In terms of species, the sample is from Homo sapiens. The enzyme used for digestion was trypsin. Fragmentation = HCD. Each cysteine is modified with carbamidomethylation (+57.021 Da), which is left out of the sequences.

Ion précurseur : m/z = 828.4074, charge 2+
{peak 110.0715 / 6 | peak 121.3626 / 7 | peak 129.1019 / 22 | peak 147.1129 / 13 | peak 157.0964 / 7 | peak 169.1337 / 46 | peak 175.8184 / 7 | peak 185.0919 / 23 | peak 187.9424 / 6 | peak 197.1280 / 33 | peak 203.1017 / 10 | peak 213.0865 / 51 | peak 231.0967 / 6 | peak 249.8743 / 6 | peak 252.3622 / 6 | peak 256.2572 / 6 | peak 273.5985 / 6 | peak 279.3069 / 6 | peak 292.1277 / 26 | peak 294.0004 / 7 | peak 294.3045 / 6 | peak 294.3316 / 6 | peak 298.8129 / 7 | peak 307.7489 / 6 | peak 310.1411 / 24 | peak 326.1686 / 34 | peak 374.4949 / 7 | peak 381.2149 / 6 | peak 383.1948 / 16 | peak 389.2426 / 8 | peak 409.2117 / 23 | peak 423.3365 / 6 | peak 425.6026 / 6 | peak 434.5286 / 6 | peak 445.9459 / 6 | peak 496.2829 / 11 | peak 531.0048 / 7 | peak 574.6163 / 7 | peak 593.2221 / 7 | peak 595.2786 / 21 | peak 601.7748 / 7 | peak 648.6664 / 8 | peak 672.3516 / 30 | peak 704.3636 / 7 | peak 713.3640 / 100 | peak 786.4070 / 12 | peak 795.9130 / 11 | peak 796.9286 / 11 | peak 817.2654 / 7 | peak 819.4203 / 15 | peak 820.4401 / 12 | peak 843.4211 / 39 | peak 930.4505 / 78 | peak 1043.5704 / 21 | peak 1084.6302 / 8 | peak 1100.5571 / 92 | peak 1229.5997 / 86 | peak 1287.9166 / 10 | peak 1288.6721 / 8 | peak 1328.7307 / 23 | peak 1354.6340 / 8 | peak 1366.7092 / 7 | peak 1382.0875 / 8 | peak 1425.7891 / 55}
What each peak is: 147.1129 -> y1, 389.2426 -> y3, 672.3516 -> y6, 786.4070 -> y7, 843.4211 -> y8, 930.4505 -> y9, 1100.5571 -> y11, 1229.5997 -> y12, 713.3640 -> y14++, 231.0967 -> b2, 129.1019 -> y1-H2O, 704.3636 -> y14-H2O++, 213.0865 -> b2-H2O, 310.1411 -> b3-H2O, 409.2117 -> b4-H2O, 595.2786 -> b6-H2O, 203.1017 -> a2, 157.0964 -> internal-SP-CO, 169.1337 -> internal-PV-CO, 185.0919 -> internal-SP, 197.1280 -> internal-PV, 326.1686 -> internal-PVE, 383.1948 -> internal-PVEG
Rank 1: (+42.01)-TSPVEGLSGNPADLEK - 0.99
Modified residues: acetylation on the N-terminus
Molecular formula: C70H114N18O28
Mass error: -2.9 ppm
Explained intensity: 66%
Cleavages seen: 9 of 15
From protein: Plasma membrane calcium-transporting ATPase 4 (ATP2B4, P23634)
Observed mass: 1654.800 Da
Stretches of unproven order: T1-S2, P3-V4, G6-L7, P11-D13, L14-E15